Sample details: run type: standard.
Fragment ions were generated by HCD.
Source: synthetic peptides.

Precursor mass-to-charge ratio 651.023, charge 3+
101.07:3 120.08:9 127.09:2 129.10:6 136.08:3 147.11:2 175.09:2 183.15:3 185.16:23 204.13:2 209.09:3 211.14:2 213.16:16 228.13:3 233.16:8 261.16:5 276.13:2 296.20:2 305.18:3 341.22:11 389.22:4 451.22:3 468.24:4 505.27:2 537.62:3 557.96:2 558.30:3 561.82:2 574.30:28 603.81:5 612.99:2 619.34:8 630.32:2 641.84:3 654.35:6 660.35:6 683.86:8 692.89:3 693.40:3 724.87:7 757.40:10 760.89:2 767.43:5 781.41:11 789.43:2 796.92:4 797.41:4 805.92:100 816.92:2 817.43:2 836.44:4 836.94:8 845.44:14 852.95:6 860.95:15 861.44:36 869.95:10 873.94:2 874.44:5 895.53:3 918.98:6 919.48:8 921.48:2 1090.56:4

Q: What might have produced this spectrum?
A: {"LVQPFEDNIKISVYTGK": "confident, 99%"}

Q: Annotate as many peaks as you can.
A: 101.07 -> Q immonium; 120.08 -> F immonium; 129.10 -> y1-H2O; 136.08 -> Y immonium; 147.11 -> y1; 185.16 -> a2; 204.13 -> y2; 213.16 -> b2; 228.13 -> int. VQ; 305.18 -> y3; 341.22 -> b3; 451.22 -> y4-NH3; 468.24 -> y4; 537.62 -> y14^3; 561.82 -> y10^2; 619.34 -> y11^2; 654.35 -> y6; 683.86 -> y12^2; 757.40 -> y13^2; 767.43 -> y7; 796.92 -> y14-H2O^2; 797.41 -> y14-NH3^2; 805.92 -> y14^2; 860.95 -> y15-H2O^2; 861.44 -> y15-NH3^2; 869.95 -> y15^2; 895.53 -> y8; 919.48 -> y16^2